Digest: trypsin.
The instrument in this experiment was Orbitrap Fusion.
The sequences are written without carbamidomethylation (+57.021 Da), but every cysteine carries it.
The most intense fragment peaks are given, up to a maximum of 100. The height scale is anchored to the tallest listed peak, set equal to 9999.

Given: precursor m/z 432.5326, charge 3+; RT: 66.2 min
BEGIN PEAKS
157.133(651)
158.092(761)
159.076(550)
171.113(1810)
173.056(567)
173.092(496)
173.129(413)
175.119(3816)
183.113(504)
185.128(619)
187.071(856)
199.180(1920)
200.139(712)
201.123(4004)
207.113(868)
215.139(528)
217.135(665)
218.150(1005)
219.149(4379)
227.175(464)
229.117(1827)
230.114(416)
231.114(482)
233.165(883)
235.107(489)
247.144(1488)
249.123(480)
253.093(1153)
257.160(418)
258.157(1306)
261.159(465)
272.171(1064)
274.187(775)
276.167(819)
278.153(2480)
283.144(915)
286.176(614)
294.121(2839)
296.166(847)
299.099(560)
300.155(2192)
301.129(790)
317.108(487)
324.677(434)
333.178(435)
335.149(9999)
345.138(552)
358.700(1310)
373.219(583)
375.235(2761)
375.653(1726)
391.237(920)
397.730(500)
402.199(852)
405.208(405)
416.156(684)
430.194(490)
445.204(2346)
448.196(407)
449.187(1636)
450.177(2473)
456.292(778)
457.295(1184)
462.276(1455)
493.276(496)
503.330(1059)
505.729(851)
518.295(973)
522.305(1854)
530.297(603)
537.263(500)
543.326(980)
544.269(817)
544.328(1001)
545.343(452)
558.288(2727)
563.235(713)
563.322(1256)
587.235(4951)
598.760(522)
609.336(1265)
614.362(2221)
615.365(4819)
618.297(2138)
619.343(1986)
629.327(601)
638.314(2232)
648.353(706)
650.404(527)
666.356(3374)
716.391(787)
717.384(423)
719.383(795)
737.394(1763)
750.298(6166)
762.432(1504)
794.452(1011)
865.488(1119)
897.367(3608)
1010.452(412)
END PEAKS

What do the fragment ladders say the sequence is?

The precursor's neutral mass is 1294.576 Da, given m/z 432.5326 and charge 3+.

Take water plus a proton (19.018) as the start and read the y series from the C-terminus:
y1 175.119: +156.101 = R
y2 335.149: +160.030 = C(+57.02)
y3 450.177: +115.028 = D
y4 587.235: +137.058 = H
y5 750.298: +163.063 = Y
y6 897.367: +147.069 = F
y7 1010.452: +113.085 = L/I
Beyond the last y ion, up to the whole peptide (MH+): 285.13 = a gap that fits E + R, or V + W (order open)

Putting the steps together: {285.13}LFYHDCR. This is not a full sequence. I and L are not distinguished.

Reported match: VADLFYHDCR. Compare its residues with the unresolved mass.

VAD weighs 285.132, for the gap of 285.13.
Its calculated mass is 1294.576 Da, and the precursor gives 1294.576.

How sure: almost certain, 99%
Fragment assignments: y1-17 = 158.09; b2 = 171.11; y1 = 175.12; y4^2 = 294.12; internal ADL = 300.16; y2 = 335.15; y5^2 = 375.65; internal YHD = 416.16; internal FYH = 448.20; y6^2 = 449.19; y3 = 450.18; y7^2 = 505.73; y4 = 587.24; y9^2 = 598.76; y5 = 750.30; y6 = 897.37; y7 = 1010.45